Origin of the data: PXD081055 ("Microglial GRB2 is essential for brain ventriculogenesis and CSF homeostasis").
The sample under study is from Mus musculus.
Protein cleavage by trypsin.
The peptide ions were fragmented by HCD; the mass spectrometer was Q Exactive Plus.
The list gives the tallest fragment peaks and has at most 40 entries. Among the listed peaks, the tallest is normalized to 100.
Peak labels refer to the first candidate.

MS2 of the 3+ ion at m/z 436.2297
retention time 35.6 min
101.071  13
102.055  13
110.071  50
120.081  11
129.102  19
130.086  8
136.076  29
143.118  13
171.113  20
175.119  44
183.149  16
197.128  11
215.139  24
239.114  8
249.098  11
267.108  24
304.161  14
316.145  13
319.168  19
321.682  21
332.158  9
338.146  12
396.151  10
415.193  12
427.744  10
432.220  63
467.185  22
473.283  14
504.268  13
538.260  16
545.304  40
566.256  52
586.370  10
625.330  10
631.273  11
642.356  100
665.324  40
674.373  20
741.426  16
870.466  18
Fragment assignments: immonium Q (101.07) | immonium E (102.06) | immonium H (110.07) | a2 (143.12) | b2 (171.11) | y1 (175.12) | int VP (197.13) | int EH-CO (239.11) | int EH-H2O (249.10) | int EH (267.11) | y2 (304.16) | y5^2 (321.68) | int AEH (338.15) | int EHE (396.15) | y3-NH3 (415.19) | y3 (432.22) | int AEHE (467.19) | y8^2 (504.27) | a5 (538.26) | y4 (545.30) | b5 (566.26) | y5-NH3 (625.33) | y5 (642.36) | b6 (665.32) | y6 (741.43) | y7 (870.47)
Likeliest peptide: VAEHEVPLQER
Chance of being right: 99%
Mods: none; Calculated monoisotopic mass: 1305.6677 Da; Explained intensity: 76%; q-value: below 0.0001; From protein: Isoform 2 of RAB11-binding protein RELCH (Relch, Q148V7-2); Protein positions: 204-214; Measured neutral mass: 1305.667 Da